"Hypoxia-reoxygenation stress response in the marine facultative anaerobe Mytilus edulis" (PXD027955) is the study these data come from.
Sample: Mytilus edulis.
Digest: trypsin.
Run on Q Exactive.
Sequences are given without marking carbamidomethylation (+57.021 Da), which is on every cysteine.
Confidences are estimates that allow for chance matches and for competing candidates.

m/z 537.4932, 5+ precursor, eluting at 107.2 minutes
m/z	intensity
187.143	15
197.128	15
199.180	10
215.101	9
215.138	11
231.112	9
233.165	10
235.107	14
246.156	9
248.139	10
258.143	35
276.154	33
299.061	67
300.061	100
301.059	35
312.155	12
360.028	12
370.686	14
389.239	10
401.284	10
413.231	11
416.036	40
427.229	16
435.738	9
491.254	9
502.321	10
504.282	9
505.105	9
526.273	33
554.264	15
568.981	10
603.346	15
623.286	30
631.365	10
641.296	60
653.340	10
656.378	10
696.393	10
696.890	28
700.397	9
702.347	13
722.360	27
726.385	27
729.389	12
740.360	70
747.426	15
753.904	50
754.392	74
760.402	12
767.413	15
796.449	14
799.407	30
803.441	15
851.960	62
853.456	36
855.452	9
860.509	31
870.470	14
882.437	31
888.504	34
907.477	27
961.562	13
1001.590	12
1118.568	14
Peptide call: VN(+0.98)GRPGASLQPVDFDKIKEELIEK
Reliability: 95%
Precursor error: +2.5 ppm
Intensity explained: 37%
Bonds covered: 15 of 23
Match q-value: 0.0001
From protein: pyruvate carboxylase (MEDL_25754, A0A8S3RTJ0)
Residues: 1029-1052
Protein's organism: Mytilus edulis
Precursor neutral mass: 2682.430 Da
Residues the ladder does not order: V1-N2, G3-A7, F14-K16, E23-K24
Peak assignments:
187.143	15	?
197.128	15	?
199.180	10	?
215.101	9	b2
215.138	11	?
231.112	9	?
233.165	10	?
235.107	14	?
246.156	9	?
248.139	10	?
258.143	35	y2-H2O
276.154	33	y2
299.061	67	?
300.061	100	?
301.059	35	?
312.155	12	internal PVD
360.028	12	?
370.686	14	b8 2+
389.239	10	y3
401.284	10	?
413.231	11	?
416.036	40	?
427.229	16	b9 2+
435.738	9	?
491.254	9	b10 2+
502.321	10	y4
504.282	9	internal FDKI
505.105	9	?
526.273	33	?
554.264	15	?
568.981	10	?
603.346	15	?
623.286	30	?
631.365	10	y5
641.296	60	?
653.340	10	b7
656.378	10	?
696.393	10	y11 2+
696.890	28	?
700.397	9	?
702.347	13	internal PVDFDK
722.360	27	b8-H2O
726.385	27	?
729.389	12	?
740.360	70	b8
747.426	15	?
753.904	50	y12 2+
754.392	74	?
760.402	12	y6
767.413	15	?
796.449	14	?
799.407	30	?
803.441	15	y13 2+
851.960	62	y14 2+
853.456	36	b9
855.452	9	?
860.509	31	?
870.470	14	?
882.437	31	?
888.504	34	y7
907.477	27	y15-NH3 2+
961.562	13	?
1001.590	12	y8
1118.568	14	?